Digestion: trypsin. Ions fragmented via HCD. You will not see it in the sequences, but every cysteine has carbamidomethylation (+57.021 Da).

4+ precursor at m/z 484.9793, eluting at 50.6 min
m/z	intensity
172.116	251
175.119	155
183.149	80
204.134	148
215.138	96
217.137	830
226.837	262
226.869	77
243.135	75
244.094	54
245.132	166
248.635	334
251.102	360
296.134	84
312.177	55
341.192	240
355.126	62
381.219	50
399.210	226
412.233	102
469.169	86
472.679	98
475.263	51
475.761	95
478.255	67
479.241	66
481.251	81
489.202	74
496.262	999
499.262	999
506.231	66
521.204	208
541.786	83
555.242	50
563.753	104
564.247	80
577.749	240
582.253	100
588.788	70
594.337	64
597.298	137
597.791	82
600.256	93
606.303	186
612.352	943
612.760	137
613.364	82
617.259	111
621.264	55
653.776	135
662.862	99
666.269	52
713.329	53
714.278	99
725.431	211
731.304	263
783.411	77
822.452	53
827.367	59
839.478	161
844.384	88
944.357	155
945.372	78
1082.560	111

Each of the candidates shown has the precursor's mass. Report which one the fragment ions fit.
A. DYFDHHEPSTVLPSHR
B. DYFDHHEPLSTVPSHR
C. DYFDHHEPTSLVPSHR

Answer: B

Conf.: 99%
Peak identities:
* 175.119 = y1
* 312.177 = y2
* 399.210 = y3
* 496.262 = y4
* 248.635 = y4++
* 783.411 = y7
* 944.357 = b7
* 472.679 = b7++
* 521.204 = b8++
* 577.749 = b9++
* 621.264 = b10++
* 478.255 = y4-H2O
* 479.241 = y4-NH3
* 251.102 = a2
Likely co-fragmented peptide: MLEDQNLISAHGK (3+), giving y2 204.134, b2 245.132, y3 341.192, y4 412.233, b4 489.202, y5 499.262, b5 617.259, y7 725.431, b6 731.304, y8 839.478, b7 844.384, y10 1082.560